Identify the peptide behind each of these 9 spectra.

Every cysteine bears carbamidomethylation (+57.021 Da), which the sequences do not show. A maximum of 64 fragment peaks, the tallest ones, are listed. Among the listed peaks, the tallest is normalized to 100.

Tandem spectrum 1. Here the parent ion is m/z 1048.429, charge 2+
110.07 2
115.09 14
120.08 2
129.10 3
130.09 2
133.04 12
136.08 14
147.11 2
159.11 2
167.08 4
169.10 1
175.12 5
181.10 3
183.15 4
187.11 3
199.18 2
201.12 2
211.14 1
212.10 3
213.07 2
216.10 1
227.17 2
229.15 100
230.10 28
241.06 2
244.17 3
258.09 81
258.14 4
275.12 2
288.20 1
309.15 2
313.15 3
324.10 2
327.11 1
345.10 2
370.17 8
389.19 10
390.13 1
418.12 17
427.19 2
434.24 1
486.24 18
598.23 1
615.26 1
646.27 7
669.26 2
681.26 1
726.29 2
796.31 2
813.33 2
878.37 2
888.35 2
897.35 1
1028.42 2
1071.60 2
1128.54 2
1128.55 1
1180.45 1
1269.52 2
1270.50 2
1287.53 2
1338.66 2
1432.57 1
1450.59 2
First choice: VGDGDTGPNTGGMGAYCPCPL
Posterior probability: 0.90
Identified fragments: a2 = 129.10, immonium C(cam) = 133.04, immonium Y = 136.08, y2-H2O = 211.14, int(PN) = 212.10, int(NT) = 216.10, y2 = 229.15, int(CP-CO) = 230.10, int(CP) = 258.09, int(PNT) = 313.15, int(YC) = 324.10, int(GDGD) = 345.10, int(TGPN) = 370.17, y3 = 389.19, int(CPC) = 418.12, int(PNTGG) = 427.19, y4 = 486.24, y5 = 646.27, b9-NH3 = 796.31, b9 = 813.33, b10-NH3 = 897.35, b12 = 1028.42, b15-H2O = 1269.52, b15-NH3 = 1270.50, b15 = 1287.53, b16-H2O = 1432.57, b16 = 1450.59

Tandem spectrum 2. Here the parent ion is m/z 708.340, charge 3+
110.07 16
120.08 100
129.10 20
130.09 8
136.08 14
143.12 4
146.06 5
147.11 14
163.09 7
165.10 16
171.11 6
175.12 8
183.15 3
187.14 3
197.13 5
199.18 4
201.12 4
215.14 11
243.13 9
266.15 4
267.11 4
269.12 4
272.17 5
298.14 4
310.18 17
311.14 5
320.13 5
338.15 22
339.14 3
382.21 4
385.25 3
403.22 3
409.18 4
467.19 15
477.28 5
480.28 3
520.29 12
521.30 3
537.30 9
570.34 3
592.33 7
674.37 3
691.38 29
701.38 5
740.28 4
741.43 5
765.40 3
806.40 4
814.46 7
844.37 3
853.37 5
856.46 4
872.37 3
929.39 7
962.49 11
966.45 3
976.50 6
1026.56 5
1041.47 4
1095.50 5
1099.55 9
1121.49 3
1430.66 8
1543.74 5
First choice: FW[Trp->Kynurenin]EIISDEHGVDPNGIYK
Posterior probability: 0.90
Identified fragments: immonium H = 110.07, immonium F = 120.08, y1-H2O = 129.10, y1-NH3 = 130.09, immonium Y = 136.08, int(GI-CO) = 143.12, y1 = 147.11, int(GI) = 171.11, int(IS) = 201.12, int(EI-CO) = 215.14, int(EI) = 243.13, int(EH) = 267.11, int(PNG) = 269.12, b2 = 338.15, int(PNGI) = 382.21, int(HGVD) = 409.18, b3 = 467.19, y4 = 480.28, y6 = 691.38, y7 = 806.40, y9 = 962.49, y10 = 1099.55, y13 = 1430.66, y14 = 1543.74

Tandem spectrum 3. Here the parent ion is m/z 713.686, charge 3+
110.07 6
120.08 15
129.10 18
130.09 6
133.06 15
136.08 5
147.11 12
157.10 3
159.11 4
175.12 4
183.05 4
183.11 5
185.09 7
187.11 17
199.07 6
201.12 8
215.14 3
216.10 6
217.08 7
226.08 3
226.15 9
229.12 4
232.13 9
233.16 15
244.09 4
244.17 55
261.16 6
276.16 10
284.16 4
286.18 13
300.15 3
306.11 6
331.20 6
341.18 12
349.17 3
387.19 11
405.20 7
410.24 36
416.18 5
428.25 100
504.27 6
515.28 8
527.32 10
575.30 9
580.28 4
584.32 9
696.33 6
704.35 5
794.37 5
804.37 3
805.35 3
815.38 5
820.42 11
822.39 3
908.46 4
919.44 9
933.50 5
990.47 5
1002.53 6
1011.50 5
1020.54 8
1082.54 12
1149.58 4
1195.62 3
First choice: KYIQATDLSEASQEAVEEK
Posterior probability: 0.99
Identified fragments: y1-H2O = 129.10, y1-NH3 = 130.09, immonium Y = 136.08, y1 = 147.11, y2 = 276.16, int(EAV) = 300.15, y3-H2O = 387.19, y3 = 405.20, int(QATD) = 416.18, y4 = 504.27, y5 = 575.30, y6 = 704.35, y7-NH3 = 815.38, b7 = 820.42, y8 = 919.44, b8 = 933.50, y9 = 990.47, b9-H2O = 1002.53, b9 = 1020.54, b10 = 1149.58

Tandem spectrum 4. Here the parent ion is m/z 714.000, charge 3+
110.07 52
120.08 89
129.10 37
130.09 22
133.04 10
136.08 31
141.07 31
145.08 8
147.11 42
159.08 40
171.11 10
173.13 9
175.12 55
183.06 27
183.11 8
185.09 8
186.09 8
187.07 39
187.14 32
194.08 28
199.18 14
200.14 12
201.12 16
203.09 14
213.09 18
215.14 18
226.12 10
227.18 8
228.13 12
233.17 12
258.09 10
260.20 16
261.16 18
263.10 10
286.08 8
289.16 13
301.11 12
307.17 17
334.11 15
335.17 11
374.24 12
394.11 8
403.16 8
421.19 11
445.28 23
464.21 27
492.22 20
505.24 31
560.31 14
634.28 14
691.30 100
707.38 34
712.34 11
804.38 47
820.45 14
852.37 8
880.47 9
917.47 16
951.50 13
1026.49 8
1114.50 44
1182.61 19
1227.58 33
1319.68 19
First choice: GEM[Oxidation]MDLQHGSAFLFN[Deamidated]ANIK
Posterior probability: 0.85
Other contenders: GEMM[Oxidation]DLQHGSAFLFN[Deamidated]ANIK, 0.15
The doubt is over which residue is modified.
Identified fragments for the first candidate: immonium H = 110.07, immonium F = 120.08, y1-H2O = 129.10, y1-NH3 = 130.09, y1 = 147.11, a2 = 159.08, b2 = 187.07, y2 = 260.20, int(N[Deamidated]AN) = 301.11, b3 = 334.11, y3 = 374.24, int(M[Oxidation]MD) = 394.11, y4 = 445.28, y5 = 560.31, y6 = 707.38, y7 = 820.45, y11 = 1182.61, y12 = 1319.68

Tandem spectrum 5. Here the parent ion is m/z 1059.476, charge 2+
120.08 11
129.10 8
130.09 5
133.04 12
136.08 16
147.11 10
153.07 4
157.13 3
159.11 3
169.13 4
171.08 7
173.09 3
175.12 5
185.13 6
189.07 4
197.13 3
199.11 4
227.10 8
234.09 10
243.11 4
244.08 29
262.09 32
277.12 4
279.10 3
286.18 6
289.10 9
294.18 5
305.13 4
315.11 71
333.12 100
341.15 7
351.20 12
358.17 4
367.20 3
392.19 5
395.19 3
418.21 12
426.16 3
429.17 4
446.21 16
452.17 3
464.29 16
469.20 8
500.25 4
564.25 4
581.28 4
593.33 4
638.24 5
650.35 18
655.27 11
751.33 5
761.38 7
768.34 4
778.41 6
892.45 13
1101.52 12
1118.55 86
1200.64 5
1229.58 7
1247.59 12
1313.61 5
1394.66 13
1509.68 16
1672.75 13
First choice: CTALYDFEPENQGELGFK
Posterior probability: 0.99
Identified fragments: immonium F = 120.08, y1-H2O = 129.10, y1-NH3 = 130.09, a1 = 133.04, immonium Y = 136.08, y1 = 147.11, int(AL-CO) = 157.13, int(TA) = 173.09, int(AL) = 185.13, int(EP-CO) = 199.11, int(EP) = 227.10, a2 = 234.09, int(NQ) = 243.11, b2-H2O = 244.08, b2 = 262.09, int(FE) = 277.12, int(YD) = 279.10, int(TAL) = 286.18, y2 = 294.18, a3 = 305.13, b3-H2O = 315.11, b3 = 333.12, int(PEN) = 341.15, y3 = 351.20, int(LYD) = 392.19, a4 = 418.21, int(YDF) = 426.16, int(ENQG) = 429.17, b4 = 446.21, y4 = 464.29, int(PENQ) = 469.20, y5 = 593.33, y6 = 650.35, int(PENQGE) = 655.27, y7-NH3 = 761.38, y7 = 778.41, y8 = 892.45, y10-NH3 = 1101.52, y10 = 1118.55, y11-H2O = 1229.58, y11 = 1247.59, y12 = 1394.66, y13 = 1509.68, y14 = 1672.75

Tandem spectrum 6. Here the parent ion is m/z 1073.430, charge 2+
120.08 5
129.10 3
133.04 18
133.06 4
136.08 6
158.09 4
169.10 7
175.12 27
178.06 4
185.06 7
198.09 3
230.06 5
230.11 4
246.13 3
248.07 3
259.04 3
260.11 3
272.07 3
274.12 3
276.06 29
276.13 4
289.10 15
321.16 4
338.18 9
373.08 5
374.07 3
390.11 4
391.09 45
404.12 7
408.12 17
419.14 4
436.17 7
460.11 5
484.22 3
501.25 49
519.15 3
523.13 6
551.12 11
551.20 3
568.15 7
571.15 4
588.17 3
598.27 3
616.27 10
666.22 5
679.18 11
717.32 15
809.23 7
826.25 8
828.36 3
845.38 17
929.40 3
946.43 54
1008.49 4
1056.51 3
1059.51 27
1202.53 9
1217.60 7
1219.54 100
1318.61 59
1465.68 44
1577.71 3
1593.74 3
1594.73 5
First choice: CDDCQFVCITQTDYYR via the M+2 peak
Posterior probability: 0.99
Identified fragments: immonium F = 120.08, a1 = 133.04, immonium Y = 136.08, y1-NH3 = 158.09, y1 = 175.12, int(TQ) = 230.11, int(CI-CO) = 246.13, a2 = 248.07, int(VC) = 260.11, int(CI) = 274.12, b2 = 276.06, int(QF) = 276.13, int(CQ) = 289.10, y2-NH3 = 321.16, y2 = 338.18, b3-H2O = 373.08, b3 = 391.09, int(DCQ) = 404.12, int(CQF) = 436.17, y3-NH3 = 484.22, y3 = 501.25, int(DDCQ) = 519.15, a4 = 523.13, b4 = 551.12, int(DCQF) = 551.20, y4-H2O = 598.27, y4 = 616.27, b5 = 679.18, y5 = 717.32, b6-NH3 = 809.23, b6 = 826.25, y6-NH3 = 828.36, y6 = 845.38, y7-NH3 = 929.40, y7 = 946.43, y8 = 1059.51, y9-NH3 = 1202.53, y9 = 1219.54, y10 = 1318.61, y11 = 1465.68, y12 = 1593.74, y12 M+1 = 1594.73

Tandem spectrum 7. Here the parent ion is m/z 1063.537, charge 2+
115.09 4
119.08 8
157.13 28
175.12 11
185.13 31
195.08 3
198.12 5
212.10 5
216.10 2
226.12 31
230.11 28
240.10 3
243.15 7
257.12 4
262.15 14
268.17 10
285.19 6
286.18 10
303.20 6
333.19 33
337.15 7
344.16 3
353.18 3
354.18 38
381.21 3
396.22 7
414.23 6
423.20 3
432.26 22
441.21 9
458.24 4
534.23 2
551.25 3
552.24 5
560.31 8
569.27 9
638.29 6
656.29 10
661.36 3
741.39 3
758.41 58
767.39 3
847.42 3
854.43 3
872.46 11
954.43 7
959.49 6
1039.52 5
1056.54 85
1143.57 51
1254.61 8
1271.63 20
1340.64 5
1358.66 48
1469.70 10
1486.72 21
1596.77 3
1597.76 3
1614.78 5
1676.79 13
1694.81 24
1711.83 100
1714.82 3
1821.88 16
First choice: AITQPQQSQSPSNPTQVASR via the M+1 peak
Posterior probability: 0.99
Identified fragments: a2 = 157.13, y1 = 175.12, b2 = 185.13, int(QP-CO) = 198.12, int(NP) = 212.10, int(QS) = 216.10, int(QP) = 226.12, int(TQ) = 230.11, int(QQ) = 257.12, y2 = 262.15, b3-H2O = 268.17, b3 = 286.18, y3 = 333.19, int(QQS) = 344.16, int(QPQ) = 354.18, b4-H2O = 396.22, b4 = 414.23, y4 = 432.26, int(PQQS) = 441.21, y5 = 560.31, int(PQQSQ) = 569.27, int(PQQSQS) = 656.29, y6 = 661.36, y7-NH3 = 741.39, y7 = 758.41, y16-H2O^2 = 847.42, b8 = 854.43, y8 = 872.46, y9 = 959.49, y10-NH3 = 1039.52, y10 = 1056.54, y11 = 1143.57, y12-NH3 = 1254.61, y12 = 1271.63, y13 = 1358.66, y14-NH3 = 1469.70, y14 = 1486.72, y15-H2O = 1596.77, y15-NH3 = 1597.76, y15 = 1614.78, b16-NH3 = 1676.79, y16-NH3 = 1694.81, y16 = 1711.83, y17-H2O = 1821.88

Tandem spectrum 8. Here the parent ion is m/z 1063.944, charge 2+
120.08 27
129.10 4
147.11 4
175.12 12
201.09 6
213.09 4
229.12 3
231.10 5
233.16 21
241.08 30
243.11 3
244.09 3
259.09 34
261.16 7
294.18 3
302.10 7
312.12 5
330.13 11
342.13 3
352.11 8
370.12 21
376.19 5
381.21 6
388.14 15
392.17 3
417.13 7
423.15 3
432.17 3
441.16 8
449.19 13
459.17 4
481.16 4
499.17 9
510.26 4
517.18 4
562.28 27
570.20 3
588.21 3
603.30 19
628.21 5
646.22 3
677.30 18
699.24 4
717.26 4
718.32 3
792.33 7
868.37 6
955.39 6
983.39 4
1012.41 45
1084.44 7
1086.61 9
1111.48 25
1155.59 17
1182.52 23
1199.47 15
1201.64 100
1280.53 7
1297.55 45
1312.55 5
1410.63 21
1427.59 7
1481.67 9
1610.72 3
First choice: EEEEEALN[Deamidated]AVGYDDIGGCR
Posterior probability: 0.99
Identified fragments: y1 = 175.12, int(EA) = 201.09, int(LN[Deamidated]) = 229.12, a2 = 231.10, b2-H2O = 241.08, b2 = 259.09, int(EEA-H2O) = 312.12, int(EEA) = 330.13, b3-H2O = 370.12, b3 = 388.14, y3 = 392.17, y4-NH3 = 432.17, y4 = 449.19, int(EEEA) = 459.17, b4-H2O = 499.17, b4 = 517.18, y5 = 562.28, b5-H2O = 628.21, b5 = 646.22, y6 = 677.30, b6-H2O = 699.24, b6 = 717.26, y7 = 792.33, y8 = 955.39, y9 = 1012.41, y10 = 1111.48, y11 = 1182.52, y12-NH3 = 1280.53, y12 = 1297.55, y13 = 1410.63, y14 = 1481.67, y15 = 1610.72

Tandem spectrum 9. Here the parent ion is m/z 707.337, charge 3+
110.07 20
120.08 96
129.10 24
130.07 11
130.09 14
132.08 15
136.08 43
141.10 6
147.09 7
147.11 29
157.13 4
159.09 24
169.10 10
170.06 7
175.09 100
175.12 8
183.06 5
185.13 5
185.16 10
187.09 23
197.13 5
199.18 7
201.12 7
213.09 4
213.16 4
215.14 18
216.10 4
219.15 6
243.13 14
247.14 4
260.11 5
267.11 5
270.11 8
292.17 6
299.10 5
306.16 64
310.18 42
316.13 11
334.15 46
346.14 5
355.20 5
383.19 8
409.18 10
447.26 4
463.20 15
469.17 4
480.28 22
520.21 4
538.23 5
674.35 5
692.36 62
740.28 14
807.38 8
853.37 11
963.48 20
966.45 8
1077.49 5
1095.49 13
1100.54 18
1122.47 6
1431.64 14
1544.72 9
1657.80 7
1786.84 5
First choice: FWEIISDEHGVDPN[Deamidated]GIYK
Posterior probability: 0.98
Identified fragments: immonium H = 110.07, immonium F = 120.08, y1-H2O = 129.10, y1-NH3 = 130.09, immonium Y = 136.08, y1 = 147.11, immonium W = 159.09, int(IS) = 201.12, int(DP) = 213.09, int(EI-CO) = 215.14, int(EI) = 243.13, int(EH) = 267.11, int(PN[Deamidated]G) = 270.11, y2-H2O = 292.17, a2 = 306.16, y2 = 310.18, int(WE) = 316.13, b2 = 334.15, int(PN[Deamidated]GI) = 383.19, int(HGVD) = 409.18, b3 = 463.20, int(SDEH) = 469.17, y4 = 480.28, y6 = 692.36, y7 = 807.38, y9 = 963.48, y10 = 1100.54, y13 = 1431.64, y14 = 1544.72, y15 = 1657.80, y16 = 1786.84

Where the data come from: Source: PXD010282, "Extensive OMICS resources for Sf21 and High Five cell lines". Species listed for the study: Spodoptera frugiperda and Trichoplusia ni. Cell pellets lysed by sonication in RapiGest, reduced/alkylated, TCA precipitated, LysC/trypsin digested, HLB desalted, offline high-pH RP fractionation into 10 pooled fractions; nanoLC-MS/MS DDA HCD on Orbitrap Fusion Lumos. The peptides result from digestion with trypsin. Multiply charged fragments may be listed at their singly charged m/z, since the data were charge-deconvoluted.